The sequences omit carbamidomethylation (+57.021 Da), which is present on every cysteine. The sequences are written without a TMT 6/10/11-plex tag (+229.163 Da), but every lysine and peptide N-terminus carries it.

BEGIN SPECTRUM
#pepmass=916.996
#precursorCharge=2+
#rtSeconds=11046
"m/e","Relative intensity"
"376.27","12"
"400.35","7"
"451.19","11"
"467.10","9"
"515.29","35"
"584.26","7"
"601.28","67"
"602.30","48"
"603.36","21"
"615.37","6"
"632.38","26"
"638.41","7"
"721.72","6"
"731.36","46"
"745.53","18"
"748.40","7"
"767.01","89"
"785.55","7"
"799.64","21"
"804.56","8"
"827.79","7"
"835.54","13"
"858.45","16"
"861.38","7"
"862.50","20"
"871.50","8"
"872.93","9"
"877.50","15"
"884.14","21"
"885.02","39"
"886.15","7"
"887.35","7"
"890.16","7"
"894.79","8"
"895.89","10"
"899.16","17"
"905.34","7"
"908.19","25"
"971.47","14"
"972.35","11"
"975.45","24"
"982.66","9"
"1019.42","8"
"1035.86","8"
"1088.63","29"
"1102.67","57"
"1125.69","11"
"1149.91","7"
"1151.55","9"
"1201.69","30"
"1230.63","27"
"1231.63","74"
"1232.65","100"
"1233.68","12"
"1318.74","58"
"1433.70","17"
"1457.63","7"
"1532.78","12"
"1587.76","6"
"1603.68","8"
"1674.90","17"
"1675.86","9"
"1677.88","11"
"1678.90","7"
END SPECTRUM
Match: AVDTDMIILPCLSR (0.99)
Share of listed intensity explained: 41%
Bond coverage: 8 of 13
From protein: Zinc finger ZZ-type and EF-hand domain-containing protein 1 (ZZEF1, O43149)
Protein positions: 2536-2549
Species: Homo sapiens
Residues the ladder does not order: T4-D5, P10-R14
Assigned peaks: y5 (632.38), y6 (745.53), y7 (858.45), y8 (971.47), y9 (1102.67), y11 (1318.74), y12 (1433.70), y13 (1532.78), y13++ (767.01), b2 (400.35), b3 (515.29), b5 (731.36), b6 (862.50), b7 (975.45), b8 (1088.63), b9 (1201.69), y5-NH3 (615.37), precursor-H2O++ (908.19)

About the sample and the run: organism=Homo sapiens. The sample: run type: fraction series; strain: Jurkat; material: cells; health: T-cell acute lymphoblastic leukemia cell line; time: 4 hours; tmt channels: vehicle (DMSO) x3, ALV1 1 µM, ALV2 1 µM; fraction: 7. Proteins were cut into peptides with trypsin. Instrument used: Orbitrap Fusion Lumos. Fragmentation used: CID. Expect fragment mass errors of up to 0.5 m/z.